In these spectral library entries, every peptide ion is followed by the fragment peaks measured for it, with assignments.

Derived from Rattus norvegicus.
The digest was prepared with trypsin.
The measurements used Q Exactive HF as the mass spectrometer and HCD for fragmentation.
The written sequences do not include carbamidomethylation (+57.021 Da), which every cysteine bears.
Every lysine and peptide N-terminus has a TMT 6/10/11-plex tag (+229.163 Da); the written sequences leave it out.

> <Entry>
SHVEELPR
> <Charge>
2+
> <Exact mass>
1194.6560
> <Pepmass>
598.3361
peak_mz, Abund, ion
102.056, 9, Imm-E
110.072, 52, Imm-H
112.087, 19, Imm-R-NH3
113.071, 7, 
137.971, 7, 
157.108, 8, y1-H2O
158.093, 7, y1-NH3
167.092, 8, 
173.149, 8, 
175.119, 69, y1
176.159, 8, 
177.919, 7, 
216.766, 10, 
216.786, 100, 
230.171, 71, whole tag
248.182, 17, 
255.144, 36, y2-NH3
272.170, 14, y2
304.311, 16, 
317.202, 19, b1
325.184, 8, 
376.276, 18, 
385.255, 28, y3
406.211, 18, b5^2+
418.236, 8, 
454.261, 12, b2
473.256, 8, 
514.296, 14, y4
519.775, 11, 
521.266, 9, 
550.612, 9, 
557.800, 23, 
565.807, 20, 
567.809, 9, 
577.306, 12, 
580.299, 15, 
588.822, 11, 
589.321, 29, parent-H2O^2+
601.315, 13, 
682.370, 20, b4
742.416, 8, y6
810.410, 13, 
811.411, 40, b5
817.420, 12, 
817.909, 16, 
818.417, 18, 
819.417, 20, 
879.463, 12, y7
924.508, 19, b6
966.504, 15, 
1011.460, 11, 
1020.503, 12, 
1021.533, 10, b7
1037.554, 14, 
1038.534, 34, 
1041.552, 20, 
1202.742, 9, 
END
Estimated confidence: 99%

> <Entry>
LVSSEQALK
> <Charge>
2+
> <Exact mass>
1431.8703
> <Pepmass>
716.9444
peak_mz, Abund, ion
102.056, 21, Imm-E
110.072, 16, 
167.082, 12, 
175.120, 21, 
216.851, 12, 
216.873, 20, 
216.894, 11, 
230.171, 100, whole tag
276.166, 16, 
296.125, 14, 
314.137, 14, 
315.260, 22, a1
343.255, 64, b1
375.172, 12, 
376.276, 54, y1
416.272, 14, 
442.322, 30, b2
447.316, 9, 
450.238, 10, 
450.743, 12, 
472.299, 14, 
486.305, 29, 
489.361, 13, y2
503.303, 31, 
543.325, 61, 
560.403, 9, y3
576.359, 12, 
586.342, 29, 
604.351, 86, 
616.386, 27, b4
633.375, 11, 
656.412, 35, 
673.412, 19, 
688.453, 11, y4
689.428, 17, 
707.937, 11, parent-H2O^2+
708.423, 13, parent-NH3^2+
745.434, 15, b5
770.424, 16, 
771.435, 31, 
788.431, 19, 
801.456, 11, 
873.490, 9, b6
886.467, 29, 
917.478, 25, 
944.529, 14, b7
961.558, 12, 
962.533, 16, 
988.528, 16, 
989.519, 11, 
991.569, 24, y7
1045.539, 9, 
1058.573, 13, 
1090.630, 19, y8
1091.619, 20, 
1102.556, 13, 
1158.584, 17, 
1159.576, 25, 
1203.716, 12, 
1204.688, 9, 
1230.630, 9, 
1274.739, 16, 
1275.744, 40, 
1276.733, 45, 
END
Estimated confidence: 99%

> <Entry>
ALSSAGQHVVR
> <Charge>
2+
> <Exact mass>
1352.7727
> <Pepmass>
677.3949
peak_mz, Abund, ion
110.072, 36, Imm-H
112.087, 9, Imm-R-NH3
138.055, 27, 
175.119, 64, y1
204.087, 8, 
216.750, 8, 
216.776, 22, 
230.170, 59, whole tag
237.169, 16, 
248.182, 29, 
255.144, 12, 
272.172, 79, 
273.213, 15, a1
301.208, 39, b1
303.179, 8, 
376.276, 24, 
414.292, 15, b2
473.330, 24, a3
491.270, 36, b8^2+
498.267, 74, 
501.327, 8, b3
540.804, 20, b9^2+
590.336, 13, b10^2+
600.302, 12, 
613.817, 13, 
624.619, 15, 
624.959, 9, 
638.312, 16, 
638.816, 18, 
641.876, 8, 
644.855, 9, 
646.334, 13, 
647.368, 12, 
648.800, 14, 
649.302, 40, 
649.807, 51, 
656.651, 9, 
668.390, 24, parent-H2O^2+
668.884, 37, parent-NH3^2+
670.652, 51, 
670.987, 38, 
671.322, 11, 
684.887, 10, 
685.389, 22, 
729.896, 11, 
730.352, 27, 
731.352, 32, 
765.383, 31, 
765.883, 100, 
777.431, 10, 
844.476, 22, b7
853.464, 12, y8
864.930, 13, 
878.932, 15, 
879.423, 14, 
936.439, 12, 
940.502, 24, y9
981.543, 8, b8
1053.584, 22, y10
1124.614, 13, 
1179.663, 9, b10
1195.656, 14, 
1196.653, 36, 
1197.656, 40, 
END
Estimated confidence: 99%

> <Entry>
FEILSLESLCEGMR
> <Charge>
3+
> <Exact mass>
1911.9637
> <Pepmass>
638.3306
peak_mz, Abund, ion
102.056, 27, Imm-E
120.081, 73, Imm-F
133.043, 8, Imm-C(cam)
133.062, 9, 
133.086, 10, 
136.076, 18, 
159.092, 10, 
169.134, 15, 
173.129, 22, 
175.119, 16, y1
183.113, 9, 
183.149, 7, 
185.093, 8, 
199.072, 12, 
201.124, 15, 
213.087, 21, 
215.140, 11, 
229.155, 32, 
230.171, 28, whole tag
243.135, 21, 
270.145, 7, 
296.124, 9, 
312.157, 9, 
314.135, 15, 
339.170, 10, 
343.256, 9, 
363.182, 21, y3
376.276, 69, 
380.237, 7, 
411.152, 17, 
429.162, 60, 
433.301, 8, 
436.780, 13, 
473.328, 8, 
489.363, 20, 
492.225, 10, y4
506.282, 29, b2
523.343, 22, 
526.213, 8, 
560.397, 8, 
575.348, 14, 
580.816, 11, 
619.367, 56, b3
646.381, 55, 
652.256, 47, y5
655.436, 8, 
674.440, 18, 
694.325, 8, 
715.438, 11, 
726.470, 7, 
732.450, 35, b4
759.466, 100, 
765.337, 19, y6
795.377, 11, 
801.473, 40, b5-H2O
808.483, 8, 
819.483, 38, b5
852.377, 37, y7
872.548, 31, 
981.416, 25, y8
1001.594, 12, 
1029.572, 16, 
1157.638, 14, 
1270.741, 8, 
END
Estimated confidence: 99%